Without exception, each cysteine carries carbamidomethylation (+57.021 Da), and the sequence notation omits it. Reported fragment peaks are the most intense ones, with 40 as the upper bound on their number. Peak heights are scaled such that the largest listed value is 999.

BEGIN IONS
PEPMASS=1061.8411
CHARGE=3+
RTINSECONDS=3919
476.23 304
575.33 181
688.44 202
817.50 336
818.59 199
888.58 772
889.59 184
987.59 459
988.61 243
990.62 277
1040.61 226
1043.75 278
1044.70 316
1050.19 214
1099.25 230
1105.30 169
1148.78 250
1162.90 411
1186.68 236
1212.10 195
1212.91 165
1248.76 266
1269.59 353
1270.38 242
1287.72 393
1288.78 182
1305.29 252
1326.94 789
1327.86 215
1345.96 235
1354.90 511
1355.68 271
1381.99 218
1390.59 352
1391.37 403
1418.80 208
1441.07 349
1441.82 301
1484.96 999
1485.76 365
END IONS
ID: SQSTQNDVDALELAAAEMTQAVAELVATER plus a sodium ion in place of a proton (+21.982 Da), site not determined [90%]
Protein: Alpha-amylase (CHLRE_08g362450v5, A0A2K3DGK5)
Organism: Chlamydomonas reinhardtii
Precursor neutral mass: 3182.501 Da
Fragment matches:
- y_4, 476.23
- y_5, 575.33
- y_6, 688.44
- y_7, 817.50
- y_7 isotope, 818.59
- y_8, 888.58
- y_8 isotope, 889.59
- y_9, 987.59
- y_9 isotope, 988.61
- b_19-H2O^2+, 990.62
- y_10-H2O, 1040.61
- b_21^2+, 1099.25
- y_21^2+, 1105.30
- b_22^2+, 1148.78
- y_22^2+, 1162.90
- y_11, 1186.68
- y_23^2+, 1212.10
- b_24^2+, 1248.76
- y_24^2+, 1269.59
- y_12, 1287.72
- y_12 isotope, 1288.78
- b_25^2+, 1305.29
- y_25^2+, 1326.94
- b_26-H2O^2+, 1345.96
- b_26^2+, 1354.90
- y_26^2+ or b_27^2+, 1390.59
- y_13, 1418.80
- b_28^2+ or y_27^2+, 1441.07
- y_28^2+, 1484.96

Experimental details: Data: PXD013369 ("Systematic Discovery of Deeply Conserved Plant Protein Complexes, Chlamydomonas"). organism=Chlamydomonas reinhardtii. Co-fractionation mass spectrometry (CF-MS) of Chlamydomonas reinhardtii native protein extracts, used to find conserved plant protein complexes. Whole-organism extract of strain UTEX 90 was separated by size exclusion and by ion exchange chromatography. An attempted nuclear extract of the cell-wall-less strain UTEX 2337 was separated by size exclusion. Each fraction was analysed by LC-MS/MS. Sample details: run type: fraction series; material: whole cells; fraction: 50. The protein sample was treated with trypsin for digestion. The spectra were recorded with CID fragmentation. Fragment m/z values are accurate only to about 0.5.